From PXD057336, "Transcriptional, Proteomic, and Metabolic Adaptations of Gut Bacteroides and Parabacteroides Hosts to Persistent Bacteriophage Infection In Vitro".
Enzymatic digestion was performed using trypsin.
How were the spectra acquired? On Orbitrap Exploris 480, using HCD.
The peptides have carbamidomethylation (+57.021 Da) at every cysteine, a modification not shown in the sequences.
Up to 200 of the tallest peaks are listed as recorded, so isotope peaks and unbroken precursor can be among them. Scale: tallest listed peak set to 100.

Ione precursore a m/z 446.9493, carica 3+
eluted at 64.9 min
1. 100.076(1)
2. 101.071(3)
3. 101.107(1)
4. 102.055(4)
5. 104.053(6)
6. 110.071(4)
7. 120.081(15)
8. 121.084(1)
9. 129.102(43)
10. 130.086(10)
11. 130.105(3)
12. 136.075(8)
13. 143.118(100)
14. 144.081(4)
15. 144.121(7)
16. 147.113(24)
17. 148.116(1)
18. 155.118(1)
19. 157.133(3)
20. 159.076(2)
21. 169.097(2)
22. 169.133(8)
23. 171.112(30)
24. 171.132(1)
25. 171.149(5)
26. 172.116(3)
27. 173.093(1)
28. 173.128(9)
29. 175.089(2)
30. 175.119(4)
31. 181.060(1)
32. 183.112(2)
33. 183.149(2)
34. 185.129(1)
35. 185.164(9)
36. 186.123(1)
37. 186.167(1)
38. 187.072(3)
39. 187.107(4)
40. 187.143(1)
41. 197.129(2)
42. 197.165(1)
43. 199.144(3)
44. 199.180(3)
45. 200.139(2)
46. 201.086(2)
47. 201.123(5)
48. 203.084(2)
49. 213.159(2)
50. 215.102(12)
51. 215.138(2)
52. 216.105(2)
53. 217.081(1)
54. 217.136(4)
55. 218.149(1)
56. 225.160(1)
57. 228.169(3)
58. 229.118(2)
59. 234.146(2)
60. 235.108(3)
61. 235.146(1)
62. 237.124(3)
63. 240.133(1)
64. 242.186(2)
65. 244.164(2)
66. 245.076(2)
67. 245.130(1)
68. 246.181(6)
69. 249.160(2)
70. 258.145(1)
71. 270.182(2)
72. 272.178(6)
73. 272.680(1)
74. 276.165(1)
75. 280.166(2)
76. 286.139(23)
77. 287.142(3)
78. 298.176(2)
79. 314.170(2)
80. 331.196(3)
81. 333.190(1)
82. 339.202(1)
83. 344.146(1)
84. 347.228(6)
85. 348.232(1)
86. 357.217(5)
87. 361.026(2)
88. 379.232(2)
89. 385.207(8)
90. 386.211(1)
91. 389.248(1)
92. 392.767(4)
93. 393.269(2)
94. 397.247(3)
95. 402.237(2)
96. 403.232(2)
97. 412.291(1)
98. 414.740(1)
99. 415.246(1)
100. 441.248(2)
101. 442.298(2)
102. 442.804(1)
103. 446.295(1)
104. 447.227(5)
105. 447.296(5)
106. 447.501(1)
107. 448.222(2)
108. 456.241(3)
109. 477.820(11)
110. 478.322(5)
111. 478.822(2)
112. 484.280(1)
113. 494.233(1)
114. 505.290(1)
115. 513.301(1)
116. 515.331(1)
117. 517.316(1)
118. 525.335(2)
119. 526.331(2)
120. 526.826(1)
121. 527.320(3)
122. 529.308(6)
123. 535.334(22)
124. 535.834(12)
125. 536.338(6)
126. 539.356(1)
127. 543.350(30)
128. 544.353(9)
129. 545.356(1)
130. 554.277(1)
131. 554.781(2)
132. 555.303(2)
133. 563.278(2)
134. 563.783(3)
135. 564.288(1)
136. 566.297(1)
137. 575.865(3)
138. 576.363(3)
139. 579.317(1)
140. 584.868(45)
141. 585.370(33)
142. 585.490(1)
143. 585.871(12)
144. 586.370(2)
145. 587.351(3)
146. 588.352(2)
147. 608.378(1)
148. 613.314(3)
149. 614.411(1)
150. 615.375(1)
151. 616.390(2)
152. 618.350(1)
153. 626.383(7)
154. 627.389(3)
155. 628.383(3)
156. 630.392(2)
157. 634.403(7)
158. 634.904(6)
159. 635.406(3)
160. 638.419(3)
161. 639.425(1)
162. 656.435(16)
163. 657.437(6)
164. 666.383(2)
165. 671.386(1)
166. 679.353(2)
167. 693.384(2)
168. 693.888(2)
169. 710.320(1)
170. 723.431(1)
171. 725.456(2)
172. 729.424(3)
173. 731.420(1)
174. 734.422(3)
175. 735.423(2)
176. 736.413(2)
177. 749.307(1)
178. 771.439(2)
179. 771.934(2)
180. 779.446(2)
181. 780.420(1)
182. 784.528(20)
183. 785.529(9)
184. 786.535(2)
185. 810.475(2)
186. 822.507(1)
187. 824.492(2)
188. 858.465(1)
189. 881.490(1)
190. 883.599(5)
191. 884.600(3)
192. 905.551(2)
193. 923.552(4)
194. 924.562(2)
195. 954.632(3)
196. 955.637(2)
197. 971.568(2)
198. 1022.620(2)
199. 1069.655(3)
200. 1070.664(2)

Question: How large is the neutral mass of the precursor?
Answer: 1337.826 Da, the result of (m/z minus 1.00728) times 3.

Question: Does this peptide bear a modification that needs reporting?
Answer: No modification to report.

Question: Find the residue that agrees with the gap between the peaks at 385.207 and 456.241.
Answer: gap=71.034; residue=alanine (A); residue mass=71.037

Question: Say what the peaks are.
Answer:
- 147.113: y1
- 246.181: y2
- 347.228: y3
- 543.350: y5
- 272.178: y5++
- 656.435: y6
- 784.528: y7
- 392.767: y7++
- 883.599: y8
- 442.298: y8++
- 954.632: y9
- 477.820: y9++
- 1069.655: y10
- 535.334: y10++
- 584.868: y11++
- 634.403: y12++
- 171.112: b2
- 270.182: b3
- 385.207: b4
- 456.241: b5
- 129.102: y1-H2O
- 130.086: y1-NH3
- 228.169: y2-H2O
- 215.138: y4-NH3++
- 525.335: y5-H2O
- 638.419: y6-H2O
- 575.865: y11-H2O++
- 666.383: b7-NH3
- 143.118: a2
- 242.186: a3
- 159.076: DA-CO internal
- 169.133: PV-CO internal
- 171.149: VV-CO internal
- 173.128: VT-CO internal
- 183.112: VT-H2O internal
- 187.072: DA internal
- 187.107: VD-CO internal
- 197.129: PV internal
- 199.144: VV internal
- 201.123: VT internal
- 215.102: VD internal
- 280.166: PVT-H2O internal
- 286.139: VDA internal
- 298.176: PVT internal
- 314.170: VVD internal
- 412.291: AVKI internal
- 101.107: imm K
- 130.105: y1-H2O 13C
- 144.121: a2 13C
- 148.116: y1 13C
- 172.116: b2 13C
- 216.105: VD internal 13C
- 272.680: y5++ 13C
- 287.142: VDA internal 13C
- 348.232: y3 13C
- 386.211: b4 13C
- 393.269: y7++ 13C
- 442.804: y8++ 13C
- 478.322: y9++ 13C
- 478.822: y9++ 13C2
- 535.834: y10++ 13C
- 536.338: y10++ 13C2
- 544.353: y5 13C
- 545.356: y5 13C2
- 576.363: y11-H2O++ 13C
- 585.370: y11++ 13C
- 585.871: y11++ 13C2
- 586.370: y11++ 13C3
- 634.904: y12++ 13C
- 635.406: y12++ 13C2
- 639.425: y6-H2O 13C
- 657.437: y6 13C
- 785.529: y7 13C
- 786.535: y7 13C2
- 884.600: y8 13C
- 955.637: y9 13C
- 1070.664: y10 13C

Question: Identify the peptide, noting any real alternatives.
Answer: AVVDAVKIPVTVK
Confidence: 0.99
Other possibilities: nothing close

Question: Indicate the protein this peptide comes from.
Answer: tRNA-dihydrouridine synthase (BT_3073, Q8A382, Bacteroides thetaiotaomicron), residues 128 to 140 (other genes whose proteins hold it: 11).

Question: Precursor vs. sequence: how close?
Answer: With a calculated m/z of 446.9500, the error comes to -1.6 ppm.

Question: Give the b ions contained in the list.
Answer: b2, b3, b4 and b5.

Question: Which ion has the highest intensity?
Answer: You are looking at a2 at m/z 143.118, which corresponds to the first 2 residues (AV), charge 1+, minus CO.